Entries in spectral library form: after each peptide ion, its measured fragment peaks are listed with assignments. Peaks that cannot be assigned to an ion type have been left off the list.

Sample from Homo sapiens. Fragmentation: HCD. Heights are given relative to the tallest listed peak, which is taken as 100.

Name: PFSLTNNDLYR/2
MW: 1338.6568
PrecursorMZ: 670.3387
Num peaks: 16
120.081 12 imm(F)
136.076 10 imm(Y)
175.119 19 y1
215.141 5 LT internal
217.134 100 a2
235.109 5 FS internal
245.129 44 b2
314.149 10 b3-H2O
332.163 39 b3
338.183 9 y2
427.236 11 b4-H2O
451.266 13 y3
794.373 11 y6
895.425 48 y7
1008.526 11 y8
1095.547 87 y9
Confidence in the match: firm